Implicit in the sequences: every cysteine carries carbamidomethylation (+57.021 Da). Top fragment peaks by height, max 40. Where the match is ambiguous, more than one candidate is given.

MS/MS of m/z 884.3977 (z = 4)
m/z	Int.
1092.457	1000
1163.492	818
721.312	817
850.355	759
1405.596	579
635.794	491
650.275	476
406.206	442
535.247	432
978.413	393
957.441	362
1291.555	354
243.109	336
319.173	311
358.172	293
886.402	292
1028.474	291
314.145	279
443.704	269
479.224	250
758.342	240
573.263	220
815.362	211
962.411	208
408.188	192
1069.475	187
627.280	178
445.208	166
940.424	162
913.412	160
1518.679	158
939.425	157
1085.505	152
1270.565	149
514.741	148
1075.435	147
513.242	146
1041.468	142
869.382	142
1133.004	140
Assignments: 319.17 [y3 +GSR] | 406.21 [y4 +S] | 535.25 [y5 +E] | 650.28 [y6 +D] | 721.31 [y7 +A] | 850.36 [y8 +E] | 978.41 [y9 +Q] | 1092.46 [y10 +N] | 1163.49 [y11 +A] | 1291.56 [y12 +Q] | 1405.60 [y13 +N] | 1518.68 [y14 +L] | 962.41 [y19 2+] | 1133.00 [y24 2+] | 358.17 [b3 +TQQ] | 445.21 [b4 +S] | 573.26 [b5 +Q] | 758.34 [b7 +GQ] | 815.36 [b8 +G] | 886.40 [b9 +A] | 957.44 [b10 +A] | 1028.47 [b11 +A] | 1085.51 [b12 +G] | 1075.44 [y10-NH3] | 869.38 [b9-NH3] | 939.43 [b10-H2O] | 243.11 [int(NQ)] | 314.15 [int(QGQ)] | 940.42 [b10-H2O M+1]
Sequence: TQQSQGQGAAAGNAGAGGVGSSSSLNQANQEADESGSR
Confidence in the match: 0.99
Other possibilities: none close
PTMs: none; Molecular formula: C135H220N50O62; Error: +0.5 ppm; Share of listed intensity explained: 82%; Cleavages seen: 23 of 37; From protein: Uncharacterized protein (RvY_08490-2, A0A1D1VF63); Species: Ramazzottius varieornatus; Order not fixed by the main ion series: T1-Q3, G6-Q7, N13-A14, G15-V19, G20-S24, G36-R38

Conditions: Species listed for the study: Ramazzottius varieornatus and Hypsibius exemplaris. Enzymatic digestion was performed using trypsin. MS/MS on Orbitrap Exploris 480, fragmentation by HCD.